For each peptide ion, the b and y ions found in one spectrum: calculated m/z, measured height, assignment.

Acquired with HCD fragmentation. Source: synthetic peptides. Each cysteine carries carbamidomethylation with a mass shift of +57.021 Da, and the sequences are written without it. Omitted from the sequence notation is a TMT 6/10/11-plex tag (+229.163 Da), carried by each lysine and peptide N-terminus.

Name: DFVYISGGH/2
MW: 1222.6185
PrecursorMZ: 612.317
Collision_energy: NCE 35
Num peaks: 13
156.077 100 y1
213.098 18 y2
270.120 14 y3
345.197 11 b1
357.152 23 y4
470.236 4 y5
492.266 11 b2
591.334 30 b3
754.397 35 b4
867.481 16 b5
954.513 5 b6
1011.535 6 b7
1068.556 13 b8

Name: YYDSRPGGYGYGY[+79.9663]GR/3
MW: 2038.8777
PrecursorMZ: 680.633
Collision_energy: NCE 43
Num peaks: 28
175.119 39 y1
232.140 9 y2
348.131 1 y5(2+)
393.234 44 b1
457.732 12 b5(2+)
475.170 4 y3
532.192 23 y4
556.297 22 b2
563.280 2 b8(2+)
563.721 10 y10(2+)
641.772 3 y11(2+)
644.812 1 b9(2+)
671.324 100 b3
673.322 17 b10(2+)
685.288 59 y12(2+)
695.255 12 y5
742.801 2 y13(2+)
752.276 30 y6
754.854 6 b11(2+)
758.356 11 b4
783.365 12 b12(2+)
824.333 3 y14(2+)
904.880 1 b13(2+)
915.340 9 y7
933.390 5 b14(2+)
972.361 11 y8
1029.383 17 y9
1126.435 27 y10

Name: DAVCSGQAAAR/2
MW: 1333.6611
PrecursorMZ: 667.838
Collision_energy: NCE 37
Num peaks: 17
175.119 82 y1
345.197 55 b1
388.230 27 y4
416.234 44 b2
515.303 44 b3
573.310 19 y6
660.342 17 y7
675.333 38 b4
762.365 11 b5
819.387 25 b6
820.373 51 y8
919.441 39 y9
947.445 30 b7
990.479 100 y10
1018.482 26 b8
1089.520 25 b9
1160.557 22 b10

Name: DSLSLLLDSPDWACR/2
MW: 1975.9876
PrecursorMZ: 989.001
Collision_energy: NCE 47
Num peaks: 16
175.119 58 y1
335.150 17 y2
345.197 100 b1
406.187 13 y3
432.229 86 b2
446.193 1 y7(2+)
545.313 48 b3
592.266 97 y4
632.345 87 b4
707.293 3 y5
745.429 36 b5
804.346 5 y6
858.513 15 b6
891.378 25 y7
971.597 2 b7
1086.624 4 b8

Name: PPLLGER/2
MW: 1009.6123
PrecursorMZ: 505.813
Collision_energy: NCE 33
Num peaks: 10
175.119 100 y1
304.162 2 y2
327.223 4 b1
361.183 7 y3
474.267 5 y4
537.360 36 b3
650.444 45 b4
684.404 42 y6
707.465 23 b5
836.508 62 b6

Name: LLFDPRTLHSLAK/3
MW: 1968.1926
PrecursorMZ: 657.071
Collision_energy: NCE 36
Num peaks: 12
343.254 6 b1
376.276 2 y1
447.313 2 y2
456.338 5 b2
560.397 1 y3
603.407 2 b3
626.390 100 y9(2+)
647.429 3 y4
718.434 50 b4
784.488 2 y5
897.572 1 y6
998.620 1 y7

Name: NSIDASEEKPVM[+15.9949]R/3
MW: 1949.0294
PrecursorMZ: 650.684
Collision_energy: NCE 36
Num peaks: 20
175.119 52 y1
344.213 25 b1
431.245 24 b2
438.270 12 y5(2+)
502.792 7 y6(2+)
518.276 7 y4
544.329 17 b3
610.829 1 y8(2+)
646.348 29 y9(2+)
659.356 100 b4
716.888 81 b9(2+)
730.393 17 b5
760.403 1 y11(2+)
765.414 6 b10(2+)
803.919 2 y12(2+)
814.948 19 b11(2+)
817.425 10 b6
888.466 7 b12(2+)
946.468 11 b7
1075.510 13 b8

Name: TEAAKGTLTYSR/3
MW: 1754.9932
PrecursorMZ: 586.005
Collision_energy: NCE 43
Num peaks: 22
175.119 100 y1
262.151 15 y2
331.218 28 b1
425.214 14 y3
460.260 46 b2
480.300 21 b5(2+)
508.811 28 b6(2+)
526.262 14 y4
531.298 32 b3
559.335 67 b7(2+)
577.840 6 y8(2+)
602.335 19 b4
613.359 9 y9(2+)
615.877 34 b8(2+)
639.346 10 y5
648.877 14 y10(2+)
666.400 26 b9(2+)
713.399 9 y11(2+)
740.394 5 y6
747.932 4 b10(2+)
791.448 17 b11(2+)
797.415 23 y7

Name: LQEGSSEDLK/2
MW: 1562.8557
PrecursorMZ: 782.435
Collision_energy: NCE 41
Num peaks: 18
343.254 76 b1
376.276 64 y1
471.313 53 b2
489.360 100 y2
600.355 35 b3
604.387 21 y3
657.377 16 b4
733.429 7 y4
744.409 16 b5
820.461 9 y5
831.441 8 b6
907.493 6 y6
960.484 11 b7
964.515 20 y7
1075.510 54 b8
1093.557 8 y8
1188.595 5 b9
1221.616 4 y9

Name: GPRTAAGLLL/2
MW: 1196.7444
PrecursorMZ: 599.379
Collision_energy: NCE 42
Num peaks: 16
132.102 17 y1
245.186 31 y2
287.192 10 b1
356.719 6 b5(2+)
392.237 8 b6(2+)
420.748 100 b7(2+)
477.290 92 b8(2+)
533.832 29 b9(2+)
540.346 3 b3
641.393 1 b4
712.430 3 b5
783.467 6 b6
840.489 56 b7
911.567 8 y9
953.573 42 b8
1066.657 4 b9

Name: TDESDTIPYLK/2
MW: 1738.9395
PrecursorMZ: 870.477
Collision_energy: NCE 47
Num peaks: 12
331.218 32 b1
376.276 54 y1
446.245 92 b2
489.360 24 y2
575.287 27 b3
652.423 8 y3
662.319 12 b4
705.372 12 y10(2+)
749.476 17 y4
777.346 100 b5
878.394 16 b6
991.478 2 b7

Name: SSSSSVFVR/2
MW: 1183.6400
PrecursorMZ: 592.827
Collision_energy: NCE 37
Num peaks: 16
175.119 82 y1
274.187 8 y2
317.202 12 b1
404.234 19 b2
421.256 5 y3
491.266 8 b3
520.324 4 y4
578.298 18 b4
607.356 6 y5
665.330 86 b5
694.388 8 y6
764.399 100 b6
781.420 12 y7
868.452 23 y8
911.467 62 b7
1010.536 23 b8

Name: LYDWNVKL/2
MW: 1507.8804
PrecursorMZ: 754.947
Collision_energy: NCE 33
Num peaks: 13
343.254 53 b1
489.360 34 y2
506.318 18 b2
588.428 13 y3
621.345 100 b3
689.400 49 b7(2+)
702.471 16 y4
807.424 10 b4
888.550 61 y5
921.467 16 b5
1003.577 18 y6
1020.535 16 b6
1166.641 28 y7